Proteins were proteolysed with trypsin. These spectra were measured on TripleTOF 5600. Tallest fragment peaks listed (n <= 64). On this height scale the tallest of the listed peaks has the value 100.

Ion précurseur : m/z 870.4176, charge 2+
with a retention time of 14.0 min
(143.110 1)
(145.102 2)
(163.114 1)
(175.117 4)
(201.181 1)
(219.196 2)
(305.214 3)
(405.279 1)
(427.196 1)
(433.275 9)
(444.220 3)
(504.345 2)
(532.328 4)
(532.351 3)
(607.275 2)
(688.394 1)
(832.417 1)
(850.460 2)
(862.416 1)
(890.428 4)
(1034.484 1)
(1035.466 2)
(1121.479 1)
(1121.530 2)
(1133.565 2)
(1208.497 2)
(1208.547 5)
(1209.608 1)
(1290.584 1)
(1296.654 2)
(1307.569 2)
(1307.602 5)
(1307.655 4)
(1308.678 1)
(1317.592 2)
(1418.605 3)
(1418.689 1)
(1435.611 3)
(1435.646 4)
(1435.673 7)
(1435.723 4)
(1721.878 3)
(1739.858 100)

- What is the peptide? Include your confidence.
  (+304.21)-QVSSGSPWYGPDR (prob. 0.99)

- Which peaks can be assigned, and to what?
  175.117 y1, 444.220 y4, 607.275 y5, 890.428 y7, 1034.484 y9, 1121.479 y10, 1208.547 y11, 1307.602 y12, 433.275 b1, 850.460 b6, 1296.654 b9, 427.196 y4-NH3, 1290.584 y12-NH3, 688.394 b4-H2O, 405.279 a1, 504.345 a2, 1739.858 p, 305.214 whole tag